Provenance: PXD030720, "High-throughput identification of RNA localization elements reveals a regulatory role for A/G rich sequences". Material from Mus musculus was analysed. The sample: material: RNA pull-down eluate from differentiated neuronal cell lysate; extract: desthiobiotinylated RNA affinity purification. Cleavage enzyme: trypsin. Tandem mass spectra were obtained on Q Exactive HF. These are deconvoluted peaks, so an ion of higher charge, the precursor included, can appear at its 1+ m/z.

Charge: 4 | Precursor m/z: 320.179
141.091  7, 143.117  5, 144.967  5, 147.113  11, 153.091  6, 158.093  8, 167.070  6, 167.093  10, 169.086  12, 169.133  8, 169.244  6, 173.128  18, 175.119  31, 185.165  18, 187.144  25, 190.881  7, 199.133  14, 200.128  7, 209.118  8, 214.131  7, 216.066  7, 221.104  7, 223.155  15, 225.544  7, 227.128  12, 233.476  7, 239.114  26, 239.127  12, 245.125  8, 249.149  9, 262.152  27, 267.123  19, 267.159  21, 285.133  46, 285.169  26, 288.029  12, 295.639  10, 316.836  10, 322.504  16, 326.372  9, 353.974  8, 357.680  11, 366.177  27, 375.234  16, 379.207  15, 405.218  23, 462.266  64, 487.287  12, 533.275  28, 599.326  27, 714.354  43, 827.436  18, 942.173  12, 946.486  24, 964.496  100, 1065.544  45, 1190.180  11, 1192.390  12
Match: VLTHIDHSLSR
Estimated confidence: high, 99%
Modifications: none
Monoisotopic mass: 1276.6888 Da
Share of listed intensity explained: 54%
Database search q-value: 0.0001
From protein: Methionine--tRNA ligase, cytoplasmic (Mars1, Q68FL6)
Protein positions: 120-130
Measured neutral mass: 1276.687 Da
Fragment assignments:
175.12	y_1
262.15	y_2
375.23	y_3
462.27	y_4
599.33	y_5
714.35	y_6
357.68	y_6²⁺
827.44	y_7
964.50	y_8
1065.54	y_9
533.28	y_9²⁺
158.09	y_1-NH3
245.13	y_2-NH3
405.22	y_7-H2O²⁺
946.49	y_8-H2O
185.17	a_2
221.10	internal TH-H2O
239.11	internal TH
366.18	internal HID